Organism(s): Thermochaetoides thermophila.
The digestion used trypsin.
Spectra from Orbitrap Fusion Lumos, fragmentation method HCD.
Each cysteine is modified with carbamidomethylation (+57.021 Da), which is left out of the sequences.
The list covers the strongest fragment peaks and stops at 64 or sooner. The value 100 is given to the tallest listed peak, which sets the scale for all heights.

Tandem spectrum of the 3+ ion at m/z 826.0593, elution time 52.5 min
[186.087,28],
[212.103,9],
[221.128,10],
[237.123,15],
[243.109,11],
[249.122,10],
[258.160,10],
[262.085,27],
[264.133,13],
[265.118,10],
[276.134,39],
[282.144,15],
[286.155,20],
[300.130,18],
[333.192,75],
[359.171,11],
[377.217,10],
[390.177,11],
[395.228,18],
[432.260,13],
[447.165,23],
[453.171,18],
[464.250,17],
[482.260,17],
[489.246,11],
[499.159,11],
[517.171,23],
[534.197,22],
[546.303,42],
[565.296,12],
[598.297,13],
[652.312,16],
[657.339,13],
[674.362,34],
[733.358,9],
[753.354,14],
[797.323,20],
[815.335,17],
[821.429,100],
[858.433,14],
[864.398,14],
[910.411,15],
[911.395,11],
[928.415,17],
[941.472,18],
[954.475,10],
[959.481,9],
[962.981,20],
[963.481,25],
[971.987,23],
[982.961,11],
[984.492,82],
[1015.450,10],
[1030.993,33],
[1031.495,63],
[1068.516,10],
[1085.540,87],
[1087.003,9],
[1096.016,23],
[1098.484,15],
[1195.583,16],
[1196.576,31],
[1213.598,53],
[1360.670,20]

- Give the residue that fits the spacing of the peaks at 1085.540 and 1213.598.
  Delta = 128.058; match: glutamine (Q) (residue mass 128.059).

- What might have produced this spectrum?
  GQNM[Oxidation]SPPSLSTFQTYFQNVWK
How sure: 0.99

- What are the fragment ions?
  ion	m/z
b2	186.087
internal TF-CO	221.128
internal TY-CO	237.123
internal QN	243.109
internal TF	249.122
internal VW-CO	258.160
internal NM[Oxidation]	262.085
internal SPP-H2O	264.133
internal TY	265.118
internal FQ	276.134
internal SPP	282.144
internal VW	286.155
b3	300.130
y2	333.192
internal FQN	390.177
internal PPSL	395.228
y3	432.260
b4	447.165
internal PPSLS	482.260
internal FQNV	489.246
b5-NH3	517.171
b5	534.197
y4	546.303
y9-H2O++	598.297
y5-NH3	657.339
y5	674.362
b8-H2O	797.323
b8	815.335
y6	821.429
b9-H2O	910.411
b9-NH3	911.395
b9	928.415
y16-H2O++	962.981
y16-NH3++	963.481
y16++	971.987
y7	984.492
b10	1015.450
y8-NH3	1068.516
y8	1085.540
b11-H2O	1098.484
y9-H2O	1195.583
y9-NH3	1196.576
y9	1213.598
y10	1360.670

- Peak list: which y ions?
  y2, y3, y4, y5, y6, y7, y8, y9, y10 and y16.